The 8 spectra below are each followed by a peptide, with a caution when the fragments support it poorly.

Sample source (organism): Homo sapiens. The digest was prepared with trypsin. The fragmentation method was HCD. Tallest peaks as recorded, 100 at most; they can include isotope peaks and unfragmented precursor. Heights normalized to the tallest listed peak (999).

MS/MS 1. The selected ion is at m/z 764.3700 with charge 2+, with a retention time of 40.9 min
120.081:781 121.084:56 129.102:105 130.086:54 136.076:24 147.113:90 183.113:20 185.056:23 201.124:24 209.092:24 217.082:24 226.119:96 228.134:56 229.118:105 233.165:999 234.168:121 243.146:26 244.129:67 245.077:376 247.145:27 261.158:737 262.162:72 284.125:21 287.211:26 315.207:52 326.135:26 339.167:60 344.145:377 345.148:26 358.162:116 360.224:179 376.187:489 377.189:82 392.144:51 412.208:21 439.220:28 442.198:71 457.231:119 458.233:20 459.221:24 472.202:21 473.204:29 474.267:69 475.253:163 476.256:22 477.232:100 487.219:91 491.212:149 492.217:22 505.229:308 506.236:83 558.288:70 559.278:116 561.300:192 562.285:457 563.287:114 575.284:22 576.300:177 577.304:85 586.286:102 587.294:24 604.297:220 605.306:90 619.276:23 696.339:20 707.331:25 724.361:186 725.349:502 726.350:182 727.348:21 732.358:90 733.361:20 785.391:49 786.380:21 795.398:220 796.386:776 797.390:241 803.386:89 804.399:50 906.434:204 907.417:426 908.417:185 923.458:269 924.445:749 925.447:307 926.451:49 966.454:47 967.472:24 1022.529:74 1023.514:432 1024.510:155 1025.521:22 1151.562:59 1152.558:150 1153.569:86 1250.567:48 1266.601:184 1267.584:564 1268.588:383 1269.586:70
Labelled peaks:
147.113 → y1 +K
360.224 → y3 +VN
475.253 → y4 +N[Deamidated]
562.285 → y5 +S
725.349 → y6 +Y
796.386 → y7 +A
924.445 → y8 +Q
1023.514 → y9 +V
1152.558 → y10 +E
261.158 → b2 +FL
376.187 → b3 +D
505.229 → b4 +E
604.297 → b5 +V
732.358 → b6 +Q
803.386 → b7 +A
966.454 → b8 +Y
1267.584 → b11 +SN[Deamidated]V
129.102 → y1-H2O
130.086 → y1-NH3
244.129 → y2-NH3
707.331 → y6-H2O
906.434 → y8-H2O
907.417 → y8-NH3
243.146 → b2-H2O
487.219 → b4-H2O
586.286 → b5-H2O
785.391 → b7-H2O
786.380 → b7-NH3
1250.567 → b11-NH3
233.165 → a2
477.232 → a4
576.300 → a5
201.124 → int(LD-CO)
217.082 → int(DE-CO)
228.134 → int(VQ)
229.118 → int(LD)
245.077 → int(DE)
326.135 → int(DEV-H2O)
344.145 → int(DEV)
358.162 → int(LDE)
457.231 → int(LDEV)
472.202 → int(DEVQ)
120.081 → immonium F
136.076 → immonium Y
121.084 → immonium F isotope
234.168 → a2 isotope
262.162 → b2 isotope
345.148 → int(DEV) isotope
377.189 → b3 isotope
458.233 → int(LDEV) isotope
476.256 → y4 isotope
506.236 → b4 isotope
563.287 → y5 isotope
577.304 → a5 isotope
587.294 → b5-H2O isotope
605.306 → b5 isotope
726.350 → y6 isotope
727.348 → y6 2nd isotope
733.361 → b6 isotope
797.390 → y7 isotope
908.417 → y8-NH3 isotope
925.447 → y8 isotope
926.451 → y8 2nd isotope
1024.510 → y9 isotope
1025.521 → y9 2nd isotope
1153.569 → y10 isotope
1268.588 → b11 isotope
1269.586 → b11 2nd isotope
Call: FLDEVQAYSN[Deamidated]VNK
Match confidence: 95%
Protein: Rho GTPase-activating protein 22 (ARHGAP22, Q7Z5H3); Order not shown by the fragments: F1-L2

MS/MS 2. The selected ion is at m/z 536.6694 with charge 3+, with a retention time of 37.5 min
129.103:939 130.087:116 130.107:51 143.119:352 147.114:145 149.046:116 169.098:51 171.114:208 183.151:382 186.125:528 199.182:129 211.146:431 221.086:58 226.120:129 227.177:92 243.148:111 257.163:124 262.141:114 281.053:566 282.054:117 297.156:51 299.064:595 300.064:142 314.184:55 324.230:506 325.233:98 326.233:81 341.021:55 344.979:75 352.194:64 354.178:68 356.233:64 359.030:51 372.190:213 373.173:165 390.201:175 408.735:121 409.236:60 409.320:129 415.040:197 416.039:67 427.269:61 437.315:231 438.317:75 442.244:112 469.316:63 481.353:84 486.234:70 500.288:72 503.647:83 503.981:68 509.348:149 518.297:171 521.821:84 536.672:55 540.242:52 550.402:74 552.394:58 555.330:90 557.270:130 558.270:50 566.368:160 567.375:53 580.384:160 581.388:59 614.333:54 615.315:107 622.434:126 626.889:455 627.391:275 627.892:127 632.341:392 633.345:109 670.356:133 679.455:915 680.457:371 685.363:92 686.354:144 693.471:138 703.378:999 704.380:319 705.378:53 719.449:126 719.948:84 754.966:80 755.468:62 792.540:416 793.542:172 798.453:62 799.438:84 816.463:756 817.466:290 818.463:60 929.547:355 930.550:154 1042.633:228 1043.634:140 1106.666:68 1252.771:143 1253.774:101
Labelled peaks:
147.114 → y1 +K
262.141 → y2 +D
390.201 → y3 +Q
518.297 → y4 +K
632.341 → y5 +N
703.378 → y6 +A
352.194 → y6++
816.463 → y7 +L
408.735 → y7++
929.547 → y8 +I
1042.633 → y9 +L
521.821 → y9++
1252.771 → y11 +PI
626.889 → y11++
719.449 → y13++ +GK
754.966 → y14++ +A
503.647 → y14+++
171.114 → b2 +VA
356.233 → b4 +GK
566.368 → b6 +PI
679.455 → b7 +L
792.540 → b8 +I
129.103 → y1-H2O
130.087 → y1-NH3
372.190 → y3-H2O
373.173 → y3-NH3
500.288 → y4-H2O
614.333 → y5-H2O
615.315 → y5-NH3
685.363 → y6-H2O
686.354 → y6-NH3
798.453 → y7-H2O
799.438 → y7-NH3
143.119 → a2
536.672 → p+++
183.151 → int(PI-CO)
186.125 → int(GK)
199.182 → int(IL-CO)
211.146 → int(PI)
227.177 → int(IL)
243.148 → int(NK)
257.163 → int(KQ)
314.184 → int(ANK)
324.230 → int(PIL)
427.269 → int(LANK)
437.315 → int(PILI)
442.244 → int(ANKQ)
486.234 → int(NKQD)
550.402 → int(PILIL)
130.107 → y1-H2O isotope
325.233 → int(PIL) isotope
409.236 → y7++ isotope
438.317 → int(PILI) isotope
503.981 → y14+++ isotope
567.375 → b6 isotope
627.391 → y11++ isotope
627.892 → y11++ 2nd isotope
633.345 → y5 isotope
680.457 → b7 isotope
704.380 → y6 isotope
705.378 → y6 2nd isotope
719.948 → y13++ isotope
755.468 → y14++ isotope
793.542 → b8 isotope
817.466 → y7 isotope
818.463 → y7 2nd isotope
930.550 → y8 isotope
1043.634 → y9 isotope
1253.774 → y11 isotope
Call: VAGKPILILANKQDK
Match confidence: 99%
Protein: ADP-ribosylation factor-like protein 13A (ARL13A, Q5H913); Order not shown by the fragments: G3-K4, P5-I6

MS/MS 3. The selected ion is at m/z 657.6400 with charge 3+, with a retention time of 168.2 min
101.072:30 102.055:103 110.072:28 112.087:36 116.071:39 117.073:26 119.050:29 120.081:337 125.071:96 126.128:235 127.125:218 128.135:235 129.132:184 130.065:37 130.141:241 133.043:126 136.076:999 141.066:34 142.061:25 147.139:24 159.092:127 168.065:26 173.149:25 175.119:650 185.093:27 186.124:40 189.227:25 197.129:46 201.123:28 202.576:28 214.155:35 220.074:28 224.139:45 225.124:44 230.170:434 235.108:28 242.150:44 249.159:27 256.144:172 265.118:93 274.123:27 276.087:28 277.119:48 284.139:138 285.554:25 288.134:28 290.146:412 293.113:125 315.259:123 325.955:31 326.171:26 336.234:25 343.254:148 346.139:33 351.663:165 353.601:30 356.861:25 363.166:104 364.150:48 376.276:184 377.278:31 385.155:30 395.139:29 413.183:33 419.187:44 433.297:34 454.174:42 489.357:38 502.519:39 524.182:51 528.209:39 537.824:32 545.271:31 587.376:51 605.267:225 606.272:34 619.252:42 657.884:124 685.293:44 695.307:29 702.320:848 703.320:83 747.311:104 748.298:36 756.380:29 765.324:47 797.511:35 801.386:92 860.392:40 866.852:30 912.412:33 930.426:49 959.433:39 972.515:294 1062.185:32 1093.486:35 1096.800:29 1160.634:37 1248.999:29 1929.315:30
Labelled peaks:
175.119 → y1 +R
290.146 → y2 +D
419.187 → y3 +E
605.267 → y4 +W
702.320 → y5 +P
351.663 → y5++
801.386 → y6 +V
930.426 → y7 +E
1093.486 → y8 +Y
242.150 → b2 +QL
765.324 → b6
685.293 → y5-NH3
912.412 → y7-H2O
224.139 → b2-H2O
225.124 → b2-NH3
385.155 → b3-NH3
619.252 → b5-NH3
747.311 → b6-H2O
748.298 → b6-NH3
860.392 → b7-H2O
101.072 → a1
214.155 → a2
197.129 → int(VP)
235.108 → int(SF)
256.144 → int(PW-CO)
265.118 → int(YE-CO)
274.123 → int(LC[Carbamidomethyl])
277.119 → int(FE)
284.139 → int(PW)
293.113 → int(YE)
326.171 → int(EVP)
346.139 → int(SFE-H2O)
364.150 → int(SFE)
395.139 → int(C[Carbamidomethyl]SF)
413.183 → int(PWE)
524.182 → int(C[Carbamidomethyl]SFE)
528.209 → int(PWED)
102.055 → immonium E
112.087 → immonium R-NH3
120.081 → immonium F
133.043 → immonium C(cam)
136.076 → immonium Y
159.092 → immonium W
606.272 → y4 isotope
703.320 → y5 isotope
Call: QLC[Carbamidomethyl]SFEIYEVPWEDR
Match confidence: 85%
Order not shown by the fragments: Q1-L2, C3-E6

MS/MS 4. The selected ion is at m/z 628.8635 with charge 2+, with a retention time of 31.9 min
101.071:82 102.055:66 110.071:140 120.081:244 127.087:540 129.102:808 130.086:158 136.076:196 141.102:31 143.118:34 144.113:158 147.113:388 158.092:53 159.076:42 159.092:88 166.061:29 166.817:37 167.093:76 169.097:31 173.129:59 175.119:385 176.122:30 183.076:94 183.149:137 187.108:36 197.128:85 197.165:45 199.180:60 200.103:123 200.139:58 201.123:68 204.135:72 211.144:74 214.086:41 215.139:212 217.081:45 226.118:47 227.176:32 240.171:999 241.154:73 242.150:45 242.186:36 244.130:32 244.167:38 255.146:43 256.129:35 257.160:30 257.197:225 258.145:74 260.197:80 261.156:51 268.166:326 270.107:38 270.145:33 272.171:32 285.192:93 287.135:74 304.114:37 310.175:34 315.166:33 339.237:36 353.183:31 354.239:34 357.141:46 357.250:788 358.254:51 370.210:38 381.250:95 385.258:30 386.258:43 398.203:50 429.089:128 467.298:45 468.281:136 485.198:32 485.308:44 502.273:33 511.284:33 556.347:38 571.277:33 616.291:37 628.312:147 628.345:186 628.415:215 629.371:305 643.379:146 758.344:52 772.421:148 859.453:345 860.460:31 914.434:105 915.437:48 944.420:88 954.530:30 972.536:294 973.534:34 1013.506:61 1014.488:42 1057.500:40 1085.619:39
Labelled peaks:
147.113 → y1 +K
260.197 → y2 +L
357.250 → y3 +P
556.347 → y5 +AQ
643.379 → y6 +S
859.453 → y8 +SE
972.536 → y9 +L
1085.619 → y10 +L
285.192 → b2 +[Carbamyl]-KL
485.308 → b4 +LS
772.421 → b7 +ESA
129.102 → y1-H2O
130.086 → y1-NH3
242.186 → y2-H2O
339.237 → y3-H2O
954.530 → y9-H2O
268.166 → b2-NH3
381.250 → b3-NH3
467.298 → b4-H2O
468.281 → b4-NH3
144.113 → a1
257.197 → a2
287.135 → int(SAQ)
304.114 → int(SES)
101.071 → immonium Q
102.055 → immonium E
358.254 → y3 isotope
860.460 → y8 isotope
973.534 → y9 isotope
Call: [Carbamyl]-KLLSESAQPLK
Match confidence: 98%
Protein: Thioredoxin-related transmembrane protein 1 (TMX1, Q9H3N1); Order not shown by the fragments: none

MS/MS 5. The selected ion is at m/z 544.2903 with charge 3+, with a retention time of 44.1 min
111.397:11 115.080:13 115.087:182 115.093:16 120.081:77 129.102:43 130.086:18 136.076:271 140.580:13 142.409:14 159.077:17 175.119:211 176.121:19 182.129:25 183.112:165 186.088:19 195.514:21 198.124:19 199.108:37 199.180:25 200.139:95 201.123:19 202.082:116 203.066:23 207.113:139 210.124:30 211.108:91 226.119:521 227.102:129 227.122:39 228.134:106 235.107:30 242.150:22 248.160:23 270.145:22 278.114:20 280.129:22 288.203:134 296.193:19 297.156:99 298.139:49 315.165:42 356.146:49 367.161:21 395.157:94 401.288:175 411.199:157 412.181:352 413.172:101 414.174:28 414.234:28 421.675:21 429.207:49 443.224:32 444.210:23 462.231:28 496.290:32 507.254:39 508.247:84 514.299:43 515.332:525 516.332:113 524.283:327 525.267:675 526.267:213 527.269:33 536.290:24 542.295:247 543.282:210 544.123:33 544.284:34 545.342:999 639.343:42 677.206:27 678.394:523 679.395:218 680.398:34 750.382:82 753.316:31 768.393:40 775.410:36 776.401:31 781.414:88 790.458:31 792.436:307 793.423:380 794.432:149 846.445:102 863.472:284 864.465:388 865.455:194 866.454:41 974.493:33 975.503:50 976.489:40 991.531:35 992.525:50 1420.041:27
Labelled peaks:
175.119 → y1 +R
288.203 → y2 +L
401.288 → y3 +L
515.332 → y4 +N
678.394 → y5 +Y
792.436 → y6 +N
863.472 → y7 +A
992.525 → y8 +Q[Deamidated]
228.134 → b2 +QV
315.165 → b3 +S
429.207 → b4 +N
542.295 → b5 +L
639.343 → b6 +P
768.393 → b7 +Q[Deamidated]
775.410 → y6-NH3
846.445 → y7-NH3
975.503 → y8-NH3
210.124 → b2-H2O
211.108 → b2-NH3
297.156 → b3-H2O
298.139 → b3-NH3
411.199 → b4-H2O
412.181 → b4-NH3
524.283 → b5-H2O
525.267 → b5-NH3
750.382 → b7-H2O
200.139 → a2
514.299 → a5
186.088 → int(AN)
199.108 → int(PQ[Deamidated]-CO)
202.082 → int(SN)
227.102 → int(PQ[Deamidated])
278.114 → int(NY)
414.234 → int(VSNL)
136.076 → immonium Y
176.121 → y1 isotope
516.332 → y4 isotope
526.267 → b5-NH3 isotope
527.269 → b5-NH3 2nd isotope
679.395 → y5 isotope
680.398 → y5 2nd isotope
Call: QVSNLPQ[Deamidated]ANYNLLR
Match confidence: 90%
Alternative assignments: QVSNLPQAN[Deamidated]YNLLR (confidence 10%)
Protein: Rho GTPase-activating protein 22 (ARHGAP22, Q7Z5H3); Order not shown by the fragments: Q1-V2

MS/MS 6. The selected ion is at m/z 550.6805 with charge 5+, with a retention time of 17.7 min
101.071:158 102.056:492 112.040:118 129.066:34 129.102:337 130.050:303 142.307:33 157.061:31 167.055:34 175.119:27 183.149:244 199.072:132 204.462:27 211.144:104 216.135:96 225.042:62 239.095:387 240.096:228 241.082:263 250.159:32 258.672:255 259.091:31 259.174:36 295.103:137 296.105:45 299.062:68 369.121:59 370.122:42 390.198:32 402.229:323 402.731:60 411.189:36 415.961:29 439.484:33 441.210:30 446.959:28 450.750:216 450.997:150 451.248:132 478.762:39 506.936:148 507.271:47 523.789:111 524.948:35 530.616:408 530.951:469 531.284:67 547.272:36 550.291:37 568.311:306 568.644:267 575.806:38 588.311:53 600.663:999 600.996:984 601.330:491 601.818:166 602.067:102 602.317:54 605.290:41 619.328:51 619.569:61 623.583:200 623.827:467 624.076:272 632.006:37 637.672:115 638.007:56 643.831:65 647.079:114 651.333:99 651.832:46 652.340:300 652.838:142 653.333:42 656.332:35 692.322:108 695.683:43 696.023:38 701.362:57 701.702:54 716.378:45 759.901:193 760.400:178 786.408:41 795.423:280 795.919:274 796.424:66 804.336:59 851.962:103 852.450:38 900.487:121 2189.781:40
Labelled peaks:
175.119 → y1 +R
258.672 → y4++ +KRG
402.229 → y7++ +GTE
523.789 → y9++ +KD
588.311 → y10++ +E
652.340 → y11++ +Q
716.378 → y12++ +K
759.901 → y13++ +S
506.936 → y13+++
795.423 → y14++ +A
530.616 → y14+++
851.962 → y15++ +L
568.311 → y15+++
900.487 → y16++ +P
600.663 → y16+++
701.362 → y19+++ +SSQ
130.050 → b1 +[Acetyl]-S
259.091 → b2 +E
250.159 → y4-NH3++
643.831 → y11-NH3++
241.082 → b2-H2O
804.336 → b8-H2O
102.056 → a1
547.272 → p-NH3^5
183.149 → int(PL-CO)
211.144 → int(PL)
216.135 → int(SK)
390.198 → int(SSSK)
101.071 → immonium Q
259.174 → y4++ isotope
402.731 → y7++ isotope
507.271 → y13+++ isotope
530.951 → y14+++ isotope
531.284 → y14+++ 2nd isotope
568.644 → y15+++ isotope
600.996 → y16+++ isotope
601.330 → y16+++ 2nd isotope
652.838 → y11++ isotope
653.333 → y11++ 2nd isotope
701.702 → y19+++ isotope
760.400 → y13++ isotope
795.919 → y14++ isotope
796.424 → y14++ 2nd isotope
Call: [Acetyl]-SESSSKSSQPLASKQEKDGTEKRGR
Match confidence: 99%
Protein: High mobility group protein HMG-I/HMG-Y (HMGA1, P17096); Order not shown by the fragments: S3-K6, S7-Q9, K17-D18, G19-E21, K22-G24

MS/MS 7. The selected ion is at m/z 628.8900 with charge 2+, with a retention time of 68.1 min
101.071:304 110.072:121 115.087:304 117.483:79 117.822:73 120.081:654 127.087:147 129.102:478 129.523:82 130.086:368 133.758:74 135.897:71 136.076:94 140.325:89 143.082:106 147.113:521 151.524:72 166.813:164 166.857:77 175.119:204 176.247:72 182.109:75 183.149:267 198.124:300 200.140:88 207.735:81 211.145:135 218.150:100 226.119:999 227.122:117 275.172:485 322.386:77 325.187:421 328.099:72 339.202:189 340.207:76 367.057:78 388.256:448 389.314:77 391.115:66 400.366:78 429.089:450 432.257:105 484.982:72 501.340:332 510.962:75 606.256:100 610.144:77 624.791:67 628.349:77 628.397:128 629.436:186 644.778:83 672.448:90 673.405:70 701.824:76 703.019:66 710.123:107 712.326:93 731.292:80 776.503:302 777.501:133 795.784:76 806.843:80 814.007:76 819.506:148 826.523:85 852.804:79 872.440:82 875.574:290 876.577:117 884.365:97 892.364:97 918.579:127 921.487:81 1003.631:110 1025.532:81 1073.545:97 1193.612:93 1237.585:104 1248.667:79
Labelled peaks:
147.113 → y1 +K
218.150 → y2 +A
275.172 → y3 +G
388.256 → y4 +L
501.340 → y5 +I
672.448 → y6 +K[Carbamyl]
819.506 → y7 +F
918.579 → y8 +V
211.145 → b2 +LP
339.202 → b3 +Q
129.102 → y1-H2O
130.086 → y1-NH3
200.140 → y2-H2O
183.149 → a2
325.187 → int(PQV)
101.071 → immonium Q
120.081 → immonium F
340.207 → b3 isotope
Call: LPQVFK[Carbamyl]ILGAK
Match confidence: 50%
Alternative assignments: [Carbamyl]-LPQVFKILGAK (confidence 50%)
Protein: Mannose-P-dolichol utilization defect 1 protein (MPDU1, O75352)

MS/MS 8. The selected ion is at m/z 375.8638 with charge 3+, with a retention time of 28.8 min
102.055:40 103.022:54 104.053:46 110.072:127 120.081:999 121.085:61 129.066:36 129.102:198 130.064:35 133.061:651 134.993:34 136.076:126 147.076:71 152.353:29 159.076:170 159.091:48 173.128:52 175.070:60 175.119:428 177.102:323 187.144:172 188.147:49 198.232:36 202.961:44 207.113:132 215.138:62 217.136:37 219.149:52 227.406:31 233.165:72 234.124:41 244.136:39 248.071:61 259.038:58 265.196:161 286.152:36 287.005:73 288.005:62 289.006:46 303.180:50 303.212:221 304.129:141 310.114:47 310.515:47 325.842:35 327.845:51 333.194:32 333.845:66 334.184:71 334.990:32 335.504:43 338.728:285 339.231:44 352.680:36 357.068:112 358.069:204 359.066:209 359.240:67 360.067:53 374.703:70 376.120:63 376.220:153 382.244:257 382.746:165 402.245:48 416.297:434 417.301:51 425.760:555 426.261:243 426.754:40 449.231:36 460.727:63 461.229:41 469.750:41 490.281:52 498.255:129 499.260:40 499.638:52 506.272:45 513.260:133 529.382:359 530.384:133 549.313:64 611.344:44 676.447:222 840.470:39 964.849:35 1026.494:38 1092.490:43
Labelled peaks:
175.119 → y1 +R
303.212 → y2 +K
416.297 → y3 +I
529.382 → y4 +L
265.196 → y4++
676.447 → y5 +F
338.728 → y5++
382.244 → y6++ +S
425.760 → y7++ +S
259.038 → b2-NH3
248.071 → a2
147.076 → int(SS-CO)
175.070 → int(SS)
120.081 → immonium F
121.085 → immonium F isotope
339.231 → y5++ isotope
382.746 → y6++ isotope
417.301 → y3 isotope
426.261 → y7++ isotope
530.384 → y4 isotope
Call: N[Deamidated]C[Carbamidomethyl]SSFLIKR
Match confidence: 99%
Protein: Large ribosomal subunit protein eL28 (RPL28, P46779); Order not shown by the fragments: N1-C2